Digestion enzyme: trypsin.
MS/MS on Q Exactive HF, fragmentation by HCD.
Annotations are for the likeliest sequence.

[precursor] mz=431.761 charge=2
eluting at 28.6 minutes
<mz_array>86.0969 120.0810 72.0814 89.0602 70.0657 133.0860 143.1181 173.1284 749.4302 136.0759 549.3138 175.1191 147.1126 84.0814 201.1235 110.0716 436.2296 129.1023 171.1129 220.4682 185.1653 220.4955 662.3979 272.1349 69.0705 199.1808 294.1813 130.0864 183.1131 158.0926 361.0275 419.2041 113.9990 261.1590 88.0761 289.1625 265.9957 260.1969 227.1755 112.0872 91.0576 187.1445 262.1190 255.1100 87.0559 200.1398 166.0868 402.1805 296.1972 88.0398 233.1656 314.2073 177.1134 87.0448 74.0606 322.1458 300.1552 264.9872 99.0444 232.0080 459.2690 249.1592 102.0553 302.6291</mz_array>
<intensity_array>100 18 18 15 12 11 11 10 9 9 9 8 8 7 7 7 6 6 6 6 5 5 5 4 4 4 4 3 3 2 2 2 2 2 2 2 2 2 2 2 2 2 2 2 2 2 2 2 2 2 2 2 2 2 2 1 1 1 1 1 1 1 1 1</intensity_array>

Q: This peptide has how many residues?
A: Peptide length = 7 residues.

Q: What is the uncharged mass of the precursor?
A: In daltons, 861.507, from (m/z − 1.00728) × 2.

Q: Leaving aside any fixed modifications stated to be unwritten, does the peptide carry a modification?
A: No, nothing to report.

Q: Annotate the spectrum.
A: y1+ +R (175.1191); y2+ +N (289.1625); y3+ +F (436.2296); y4+ +L (549.3138); y5+ +I (662.3979); y6+ +S (749.4302); b2+ +IS (201.1235); b3+ +I (314.2073); y1-NH3+ (158.0926); y2-NH3+ (272.1349); y3-NH3+ (419.2041); b2-H2O+ (183.1131); b3-H2O+ (296.1972); a2+ (173.1284); int. IL-CO (199.1808); int. IL (227.1755); int. LF-CO (233.1656); int. LF (261.1590); int. FN (262.1190); imm(L/I) (86.0969); imm(N) (87.0559); imm(R-NH3) (112.0872); imm(F) (120.0810)

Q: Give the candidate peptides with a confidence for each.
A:
1. ISILFNR - firm, 99%

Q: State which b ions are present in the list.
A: b2 and b3.

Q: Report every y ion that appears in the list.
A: y1, y2, y3, y4, y5 and y6.